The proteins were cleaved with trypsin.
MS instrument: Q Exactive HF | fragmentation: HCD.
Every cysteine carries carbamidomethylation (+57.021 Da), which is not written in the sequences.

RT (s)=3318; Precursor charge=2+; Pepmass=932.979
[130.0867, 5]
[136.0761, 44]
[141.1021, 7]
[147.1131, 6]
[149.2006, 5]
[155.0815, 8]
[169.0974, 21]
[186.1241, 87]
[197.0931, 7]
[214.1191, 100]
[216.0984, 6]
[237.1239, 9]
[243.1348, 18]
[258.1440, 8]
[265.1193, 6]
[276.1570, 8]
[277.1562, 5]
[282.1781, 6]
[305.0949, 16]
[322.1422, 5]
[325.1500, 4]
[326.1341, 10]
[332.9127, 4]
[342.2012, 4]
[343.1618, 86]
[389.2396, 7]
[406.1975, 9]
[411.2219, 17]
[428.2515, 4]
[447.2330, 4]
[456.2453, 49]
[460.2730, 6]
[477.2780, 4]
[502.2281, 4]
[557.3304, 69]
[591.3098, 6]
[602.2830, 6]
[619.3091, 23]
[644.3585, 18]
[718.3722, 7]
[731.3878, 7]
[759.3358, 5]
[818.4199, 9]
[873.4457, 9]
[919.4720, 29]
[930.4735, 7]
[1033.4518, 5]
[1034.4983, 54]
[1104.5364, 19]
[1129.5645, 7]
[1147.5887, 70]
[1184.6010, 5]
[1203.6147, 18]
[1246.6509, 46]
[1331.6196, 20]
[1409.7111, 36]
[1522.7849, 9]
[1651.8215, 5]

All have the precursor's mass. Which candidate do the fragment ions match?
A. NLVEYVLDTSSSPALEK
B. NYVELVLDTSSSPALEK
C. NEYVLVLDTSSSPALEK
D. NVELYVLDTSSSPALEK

D (NVELYVLDTSSSPALEK). The b and y ion matches total 16 for A, 14 for B, 14 for C and 20 for D.

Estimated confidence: 0.99
Assigned peaks:
y1: 147.1131
y2: 276.1570
y3: 389.2396
y4: 460.2730
y5: 557.3304
y6: 644.3585
y7: 731.3878
y8: 818.4199
y9: 919.4720
y10: 1034.4983
y11: 1147.5887
y12: 1246.6509
y13: 1409.7111
y14: 1522.7849
y15: 1651.8215
b2: 214.1191
b3: 343.1618
b4: 456.2453
b5: 619.3091
b6: 718.3722
y1-NH3: 130.0867
y2-H2O: 258.1440
y11-H2O: 1129.5645
b2-NH3: 197.0931
b3-H2O: 325.1500
b3-NH3: 326.1341
b5-NH3: 602.2830
a2: 186.1241
a4: 428.2515
a5: 591.3098
int. PA-CO: 141.1021
int. PA: 169.0974
int. EL: 243.1348
int. LY: 277.1562
int. VEL: 342.2012
int. ELY: 406.1975
int. PALE: 411.2219
Y immonium: 136.0761